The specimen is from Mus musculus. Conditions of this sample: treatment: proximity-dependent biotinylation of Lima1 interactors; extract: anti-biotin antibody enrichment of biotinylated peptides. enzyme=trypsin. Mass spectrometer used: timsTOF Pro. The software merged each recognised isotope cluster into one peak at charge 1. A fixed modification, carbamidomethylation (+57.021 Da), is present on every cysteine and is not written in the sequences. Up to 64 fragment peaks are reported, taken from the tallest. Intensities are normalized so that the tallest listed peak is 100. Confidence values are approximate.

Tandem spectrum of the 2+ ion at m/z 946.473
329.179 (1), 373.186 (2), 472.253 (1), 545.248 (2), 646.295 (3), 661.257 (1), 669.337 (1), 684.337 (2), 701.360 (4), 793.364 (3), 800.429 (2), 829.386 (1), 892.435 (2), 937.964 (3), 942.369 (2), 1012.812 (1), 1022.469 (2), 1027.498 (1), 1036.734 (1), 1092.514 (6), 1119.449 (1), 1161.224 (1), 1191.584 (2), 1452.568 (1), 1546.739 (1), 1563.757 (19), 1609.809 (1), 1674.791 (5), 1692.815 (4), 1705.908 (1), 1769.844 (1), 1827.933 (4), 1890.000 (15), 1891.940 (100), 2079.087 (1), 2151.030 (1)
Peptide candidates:
1. LSQPFQVAEVFTGHM(+15.99)GK (very likely)
Modifications: oxidation on M15; Molecular formula: C85H130N22O25S; Calculated monoisotopic mass: 1890.9298 Da; Explained intensity: 78%; Backbone bonds with an ion: 7 of 16; Organism: Mus musculus
Ion assignments:
y5	545.248
y6	646.295
y7	793.364
y8	892.435
y10	1092.514
y11	1191.584
y14	1563.757
b3	329.179
b6	701.360
b7	800.429
y14-17	1546.739
y15-17	1674.791
b6-17	684.337
prec-17^2	937.964
prec	1891.940
internal-QPF	373.186
internal-PFQV	472.253